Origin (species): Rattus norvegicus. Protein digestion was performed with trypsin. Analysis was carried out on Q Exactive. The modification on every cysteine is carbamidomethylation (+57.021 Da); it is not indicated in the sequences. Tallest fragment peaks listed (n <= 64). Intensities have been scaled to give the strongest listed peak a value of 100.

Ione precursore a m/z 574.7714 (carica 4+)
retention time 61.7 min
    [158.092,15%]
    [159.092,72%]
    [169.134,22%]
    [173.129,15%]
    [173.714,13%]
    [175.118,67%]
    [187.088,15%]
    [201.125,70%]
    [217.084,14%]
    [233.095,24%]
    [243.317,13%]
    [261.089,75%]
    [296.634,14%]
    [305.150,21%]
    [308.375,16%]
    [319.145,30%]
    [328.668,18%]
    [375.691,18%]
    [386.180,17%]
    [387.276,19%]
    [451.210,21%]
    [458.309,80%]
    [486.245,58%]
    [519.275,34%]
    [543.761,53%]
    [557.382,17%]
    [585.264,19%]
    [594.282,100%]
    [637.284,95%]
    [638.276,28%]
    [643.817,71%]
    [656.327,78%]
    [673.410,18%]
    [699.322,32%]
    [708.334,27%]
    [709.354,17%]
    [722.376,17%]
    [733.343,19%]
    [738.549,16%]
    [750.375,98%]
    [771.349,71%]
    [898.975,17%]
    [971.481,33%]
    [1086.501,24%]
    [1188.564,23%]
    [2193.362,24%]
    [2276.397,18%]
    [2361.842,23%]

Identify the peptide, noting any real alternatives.
HQQGWLMEVTDSLDHCIAR
Confidence: firm
Runners-up: -

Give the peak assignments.
594.282	y10^2
750.375	b6
637.284	b5
656.327	y5
159.092	Imm-W
771.349	y6
643.817	y11^2
201.125	int. VT
175.118	y1
486.245	y8^2
543.761	y9^2
519.275	y4
971.481	y8
699.322	y12-18^2
319.145	b5^2
708.334	y12^2
1086.501	y9
451.210	b4
585.264	y10-18^2
733.343	b6-17
328.668	y5^2
375.691	b6^2
386.180	y6^2
722.376	a6
173.129	int. VT-28
158.092	y1-17
217.084	int. TD

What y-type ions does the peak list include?
y1, y4, y5, y6, y8, y9, y10, y11 and y12.

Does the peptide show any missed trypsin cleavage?
Zero.